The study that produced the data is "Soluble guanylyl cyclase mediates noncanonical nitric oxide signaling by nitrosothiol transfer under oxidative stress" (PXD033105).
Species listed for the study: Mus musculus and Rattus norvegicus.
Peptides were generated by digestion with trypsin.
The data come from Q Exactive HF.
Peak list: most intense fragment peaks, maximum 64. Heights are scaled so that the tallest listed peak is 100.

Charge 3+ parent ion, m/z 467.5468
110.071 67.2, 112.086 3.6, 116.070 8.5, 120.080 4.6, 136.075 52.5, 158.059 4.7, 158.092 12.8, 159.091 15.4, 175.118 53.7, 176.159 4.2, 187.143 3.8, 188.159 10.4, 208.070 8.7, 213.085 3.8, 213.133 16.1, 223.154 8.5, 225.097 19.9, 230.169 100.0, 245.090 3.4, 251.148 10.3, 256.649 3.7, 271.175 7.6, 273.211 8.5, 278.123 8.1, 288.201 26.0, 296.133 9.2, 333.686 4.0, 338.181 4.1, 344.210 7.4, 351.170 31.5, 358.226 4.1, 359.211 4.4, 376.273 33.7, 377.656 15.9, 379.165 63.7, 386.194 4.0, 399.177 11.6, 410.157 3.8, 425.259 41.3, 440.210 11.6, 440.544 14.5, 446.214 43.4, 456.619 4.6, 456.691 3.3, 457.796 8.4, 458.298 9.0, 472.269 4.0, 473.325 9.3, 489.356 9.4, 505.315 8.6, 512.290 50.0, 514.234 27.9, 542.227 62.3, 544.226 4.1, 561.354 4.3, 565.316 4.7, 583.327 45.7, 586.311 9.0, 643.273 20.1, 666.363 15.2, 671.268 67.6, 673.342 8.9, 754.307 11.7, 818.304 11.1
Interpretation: [+229.1629]-C[+45.9877]YEM[+15.9949]ASHLR (0.99)
PTMs: a TMT 6/10/11-plex tag on the N-terminus, methylthio (MMTS) blocking on C1 and oxidation on M4
Theoretical neutral mass: 1399.6250 Da
Precursor mass error: -4.6 ppm
Matched intensity: 77%
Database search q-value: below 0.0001
Annotated peaks:
110.071 67.2 = imm H, 112.086 3.6 = imm R-NH3, 116.070 8.5 = unassigned, 120.080 4.6 = unassigned, 136.075 52.5 = imm Y, 158.059 4.7 = unassigned, 158.092 12.8 = y1-NH3, 159.091 15.4 = unassigned, 175.118 53.7 = y1, 176.159 4.2 = unassigned, 187.143 3.8 = unassigned, 188.159 10.4 = unassigned, 208.070 8.7 = unassigned, 213.085 3.8 = unassigned, 213.133 16.1 = y3^2+, 223.154 8.5 = int(HL-CO), 225.097 19.9 = int(SH), 230.169 100.0 = tag ion, 245.090 3.4 = unassigned, 251.148 10.3 = int(HL), 256.649 3.7 = y4^2+, 271.175 7.6 = y2-NH3, 273.211 8.5 = unassigned, 278.123 8.1 = int(ASH-H2O), 288.201 26.0 = y2, 296.133 9.2 = int(ASH), 333.686 4.0 = unassigned, 338.181 4.1 = int(SHL), 344.210 7.4 = unassigned, 351.170 31.5 = a1, 358.226 4.1 = unassigned, 359.211 4.4 = unassigned, 376.273 33.7 = unassigned, 377.656 15.9 = unassigned, 379.165 63.7 = b1, 386.194 4.0 = unassigned, 399.177 11.6 = unassigned, 410.157 3.8 = unassigned, 425.259 41.3 = y3, 440.210 11.6 = unassigned, 440.544 14.5 = unassigned, 446.214 43.4 = prec-CH4SO^3+, 456.619 4.6 = unassigned, 456.691 3.3 = unassigned, 457.796 8.4 = unassigned, 458.298 9.0 = unassigned, 472.269 4.0 = unassigned, 473.325 9.3 = unassigned, 489.356 9.4 = unassigned, 505.315 8.6 = unassigned, 512.290 50.0 = y4, 514.234 27.9 = a2, 542.227 62.3 = b2, 544.226 4.1 = unassigned, 561.354 4.3 = unassigned, 565.316 4.7 = y5-H2O, 583.327 45.7 = y5, 586.311 9.0 = unassigned, 643.273 20.1 = a3, 666.363 15.2 = y6-CH4SO, 671.268 67.6 = b3, 673.342 8.9 = unassigned, 754.307 11.7 = b4-CH4SO, 818.304 11.1 = b4